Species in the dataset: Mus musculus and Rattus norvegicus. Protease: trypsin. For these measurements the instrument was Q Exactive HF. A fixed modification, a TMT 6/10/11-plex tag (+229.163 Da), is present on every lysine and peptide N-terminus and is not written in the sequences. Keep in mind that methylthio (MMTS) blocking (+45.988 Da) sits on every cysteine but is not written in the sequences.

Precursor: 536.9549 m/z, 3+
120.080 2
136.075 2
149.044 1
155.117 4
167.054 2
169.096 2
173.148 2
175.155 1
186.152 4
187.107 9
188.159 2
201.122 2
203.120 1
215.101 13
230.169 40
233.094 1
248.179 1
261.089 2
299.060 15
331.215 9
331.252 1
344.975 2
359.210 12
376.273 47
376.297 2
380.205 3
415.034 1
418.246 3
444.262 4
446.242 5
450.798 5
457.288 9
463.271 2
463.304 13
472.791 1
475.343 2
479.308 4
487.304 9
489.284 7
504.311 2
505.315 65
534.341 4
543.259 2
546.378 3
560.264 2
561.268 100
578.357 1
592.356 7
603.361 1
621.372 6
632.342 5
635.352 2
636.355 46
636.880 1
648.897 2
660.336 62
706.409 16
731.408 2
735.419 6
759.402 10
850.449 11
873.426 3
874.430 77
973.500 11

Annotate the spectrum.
[(376.273, "y1"), (505.315, "y2"), (636.355, "y3"), (735.419, "y4"), (850.449, "y5"), (359.210, "b1"), (446.242, "b2"), (561.268, "b3"), (660.336, "b4"), (759.402, "b5"), (874.430, "b6"), (973.500, "b7"), (487.304, "y2-18"), (543.259, "b3-18"), (331.215, "a1"), (418.246, "a2"), (632.342, "a4"), (731.408, "a5"), (187.107, "internal DV-28"), (215.101, "internal DV"), (233.094, "internal ME-28"), (261.089, "internal ME"), (230.169, "whole tag")]

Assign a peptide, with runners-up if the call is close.
ESDVVDVMEK, 0.99

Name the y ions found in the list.
y1, y2, y3, y4 and y5.

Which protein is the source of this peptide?
Sorbin and SH3 domain-containing protein 2 (Sorbs2, Q3UTJ2, Mus musculus), residues 1144 to 1153 (shared; other genes: 1).

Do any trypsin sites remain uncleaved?
No.

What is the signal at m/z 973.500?
Assignment for m/z 973.500: b7, i.e. the first 7 residues (ESDVVDV), charge 1+.